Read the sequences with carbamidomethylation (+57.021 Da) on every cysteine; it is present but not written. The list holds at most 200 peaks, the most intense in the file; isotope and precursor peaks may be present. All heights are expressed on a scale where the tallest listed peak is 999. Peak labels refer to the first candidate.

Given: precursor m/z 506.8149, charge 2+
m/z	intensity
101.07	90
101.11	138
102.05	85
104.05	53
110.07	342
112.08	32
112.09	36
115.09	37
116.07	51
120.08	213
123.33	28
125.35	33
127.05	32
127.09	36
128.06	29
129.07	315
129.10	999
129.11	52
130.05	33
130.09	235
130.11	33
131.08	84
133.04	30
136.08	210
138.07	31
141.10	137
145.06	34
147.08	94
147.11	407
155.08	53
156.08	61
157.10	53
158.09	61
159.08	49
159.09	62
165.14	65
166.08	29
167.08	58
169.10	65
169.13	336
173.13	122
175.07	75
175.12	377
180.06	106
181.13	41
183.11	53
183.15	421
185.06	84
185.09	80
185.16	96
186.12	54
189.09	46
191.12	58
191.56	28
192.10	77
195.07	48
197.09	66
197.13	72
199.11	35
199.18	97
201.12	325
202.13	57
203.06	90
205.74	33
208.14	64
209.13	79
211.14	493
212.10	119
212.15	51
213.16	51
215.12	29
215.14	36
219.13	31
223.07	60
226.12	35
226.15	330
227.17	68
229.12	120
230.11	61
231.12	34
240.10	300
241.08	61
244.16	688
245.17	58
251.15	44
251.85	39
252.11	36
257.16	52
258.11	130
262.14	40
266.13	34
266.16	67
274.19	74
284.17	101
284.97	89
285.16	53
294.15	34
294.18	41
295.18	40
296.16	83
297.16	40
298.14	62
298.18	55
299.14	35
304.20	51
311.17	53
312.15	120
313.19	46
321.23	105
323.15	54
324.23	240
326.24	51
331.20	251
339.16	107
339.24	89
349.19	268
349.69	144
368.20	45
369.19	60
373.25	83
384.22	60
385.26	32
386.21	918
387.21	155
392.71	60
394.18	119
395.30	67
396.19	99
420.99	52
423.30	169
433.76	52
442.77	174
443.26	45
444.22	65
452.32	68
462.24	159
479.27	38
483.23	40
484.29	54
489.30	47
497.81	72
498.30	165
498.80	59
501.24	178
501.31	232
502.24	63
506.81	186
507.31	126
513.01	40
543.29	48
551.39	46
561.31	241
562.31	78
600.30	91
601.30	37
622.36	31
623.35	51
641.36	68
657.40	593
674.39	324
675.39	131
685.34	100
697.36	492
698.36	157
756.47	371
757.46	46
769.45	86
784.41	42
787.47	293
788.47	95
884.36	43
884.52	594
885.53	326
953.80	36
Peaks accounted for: y1 +K (147.11), y2 +P (244.16), y3 +S (331.20), y4 +M (462.24), y5 +V (561.31), y6 +I (674.39), y7 +L (787.47), y8 +P (884.52), y8++ (442.77), b2 +KP (226.15), b3 +L (339.24), b4 +I (452.32), b5 +V (551.39), b8++ +MSP (433.76), y1-H2O (129.10), y1-NH3 (130.09), y3-H2O (313.19), y4-H2O (444.22), y5-H2O (543.29), b2-H2O (208.14), b2-NH3 (209.13), b3-H2O (321.23), a1 (101.11), parent-H2O++ (497.81), parent-NH3++ (498.30), parent++ (506.81), int PLI (324.23), int LIV (326.24), int PLIV (423.30), int PLIVMS (641.36), imm. M (104.05), y2 M+1 (245.17), y8++ M+1 (443.26), parent-NH3++ M+1 (498.80), parent++ M+1 (507.31), y5 M+1 (562.31), y6 M+1 (675.39), y8 M+1 (885.53)
Proposed sequence: KPLIVMSPK 0.99
Modified residues: none
Molecular formula: C47H85N11O11S
Mass error: +0.2 ppm
Matched intensity: 35%
Backbone bonds with an ion: 8 of 8
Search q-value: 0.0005
Order not fixed by the main ion series: none

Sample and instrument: The enzyme used for digestion was trypsin. Fragment spectra were generated by HCD and measured on Q Exactive.